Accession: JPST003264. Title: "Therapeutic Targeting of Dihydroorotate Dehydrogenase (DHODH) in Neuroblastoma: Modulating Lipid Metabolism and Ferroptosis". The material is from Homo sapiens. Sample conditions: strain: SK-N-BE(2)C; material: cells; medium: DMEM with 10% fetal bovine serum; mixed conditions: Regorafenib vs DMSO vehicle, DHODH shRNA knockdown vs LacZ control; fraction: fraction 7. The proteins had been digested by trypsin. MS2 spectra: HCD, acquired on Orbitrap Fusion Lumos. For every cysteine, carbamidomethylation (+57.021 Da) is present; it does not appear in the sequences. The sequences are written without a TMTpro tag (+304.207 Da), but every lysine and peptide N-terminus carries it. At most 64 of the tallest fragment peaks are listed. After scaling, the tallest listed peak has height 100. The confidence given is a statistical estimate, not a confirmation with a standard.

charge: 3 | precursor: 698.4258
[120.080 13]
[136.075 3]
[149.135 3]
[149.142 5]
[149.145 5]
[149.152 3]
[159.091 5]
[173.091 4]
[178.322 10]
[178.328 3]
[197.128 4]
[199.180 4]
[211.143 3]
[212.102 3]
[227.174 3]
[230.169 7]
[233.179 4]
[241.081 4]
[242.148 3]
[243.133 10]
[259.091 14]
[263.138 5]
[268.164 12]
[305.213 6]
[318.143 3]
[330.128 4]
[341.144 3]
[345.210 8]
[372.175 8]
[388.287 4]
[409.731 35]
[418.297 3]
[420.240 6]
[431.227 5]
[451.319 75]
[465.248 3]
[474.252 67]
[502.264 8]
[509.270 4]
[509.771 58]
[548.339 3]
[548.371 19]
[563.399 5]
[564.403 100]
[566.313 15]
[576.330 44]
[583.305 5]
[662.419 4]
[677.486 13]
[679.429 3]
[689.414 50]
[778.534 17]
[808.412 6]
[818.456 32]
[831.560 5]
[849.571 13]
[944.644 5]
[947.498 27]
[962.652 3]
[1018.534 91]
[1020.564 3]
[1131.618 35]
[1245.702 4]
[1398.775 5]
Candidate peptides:
1. NRNELAETLALLK (70%)
Observed mass: 2092.256 Da
Interpreted peaks: 451.319 [y1]; 564.403 [y2]; 677.486 [y3]; 962.652 [y6]; 689.414 [b3]; 345.210 [b3++]; 818.456 [b4]; 409.731 [b4++]; 1131.618 [b7]; 566.313 [b7++]; 944.644 [y6-H2O]; 1398.775 [b10-H2O]